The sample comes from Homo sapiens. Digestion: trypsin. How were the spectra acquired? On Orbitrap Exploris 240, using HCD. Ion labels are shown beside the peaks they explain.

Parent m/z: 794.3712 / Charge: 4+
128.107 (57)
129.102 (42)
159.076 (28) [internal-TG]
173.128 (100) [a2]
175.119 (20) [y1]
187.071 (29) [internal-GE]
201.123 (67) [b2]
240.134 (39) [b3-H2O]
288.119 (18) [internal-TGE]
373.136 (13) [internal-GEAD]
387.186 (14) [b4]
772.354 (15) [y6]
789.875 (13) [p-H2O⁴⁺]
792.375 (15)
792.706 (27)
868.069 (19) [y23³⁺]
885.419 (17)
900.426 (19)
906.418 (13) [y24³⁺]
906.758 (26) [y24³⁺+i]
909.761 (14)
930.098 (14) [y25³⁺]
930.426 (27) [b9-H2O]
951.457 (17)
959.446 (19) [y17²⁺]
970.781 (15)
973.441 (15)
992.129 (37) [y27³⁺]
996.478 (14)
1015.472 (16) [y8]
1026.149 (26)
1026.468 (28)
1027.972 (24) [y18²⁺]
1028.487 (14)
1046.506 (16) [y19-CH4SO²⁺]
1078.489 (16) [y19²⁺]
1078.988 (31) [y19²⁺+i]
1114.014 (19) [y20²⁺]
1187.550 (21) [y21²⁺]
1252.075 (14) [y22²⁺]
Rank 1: VTGEADVEFATHEDAVAAMSKDKANM(ox)QHR
Assignment confidence: 0.90
Mods: oxidation on M26
Neutral mass: 3173.456 Da